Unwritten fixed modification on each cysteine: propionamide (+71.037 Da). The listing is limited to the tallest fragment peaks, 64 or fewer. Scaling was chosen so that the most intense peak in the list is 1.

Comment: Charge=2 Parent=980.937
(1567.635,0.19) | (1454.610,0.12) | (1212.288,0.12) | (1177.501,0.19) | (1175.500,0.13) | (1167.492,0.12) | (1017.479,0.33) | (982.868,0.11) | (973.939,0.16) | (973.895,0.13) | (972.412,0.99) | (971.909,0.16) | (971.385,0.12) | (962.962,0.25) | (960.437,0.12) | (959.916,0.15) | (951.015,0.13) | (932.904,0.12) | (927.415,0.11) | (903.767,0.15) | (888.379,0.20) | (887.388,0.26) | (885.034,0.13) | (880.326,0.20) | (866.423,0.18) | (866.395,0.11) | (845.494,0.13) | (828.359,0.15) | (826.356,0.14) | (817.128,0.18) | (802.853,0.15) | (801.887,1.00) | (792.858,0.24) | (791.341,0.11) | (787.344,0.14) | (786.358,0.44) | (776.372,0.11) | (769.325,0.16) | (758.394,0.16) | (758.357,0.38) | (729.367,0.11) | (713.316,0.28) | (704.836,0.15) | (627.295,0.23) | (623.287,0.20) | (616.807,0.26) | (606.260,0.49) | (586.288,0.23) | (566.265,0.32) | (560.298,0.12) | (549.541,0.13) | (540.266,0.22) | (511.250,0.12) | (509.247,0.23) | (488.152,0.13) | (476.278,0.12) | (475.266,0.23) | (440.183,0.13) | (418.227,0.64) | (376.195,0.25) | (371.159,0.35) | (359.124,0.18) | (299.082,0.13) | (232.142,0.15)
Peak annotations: [(418.227, "y4"), (560.298, "y6"), (776.372, "y8"), (1017.479, "y11"), (509.247, "y11++"), (616.807, "y13++"), (801.887, "y17++"), (359.124, "b4"), (758.357, "y8-H2O"), (1167.492, "b13-H2O"), (1454.610, "b16-H2O"), (972.412, "prec-NH3++")]
Proposed peptide: (+27.99)-SDGAPASDSKPGSSEAAPSSK
Confidence: 0.35
Observed mass: 1959.859 Da

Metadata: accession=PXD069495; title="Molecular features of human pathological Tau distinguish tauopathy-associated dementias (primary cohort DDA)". The sample material stems from Homo sapiens. Sample details: material: cerebral cortex; clinical group: chronic traumatic encephalopathy; extract: sarkosyl-insoluble fraction. Protease used: trypsin. Run on timsTOF Pro.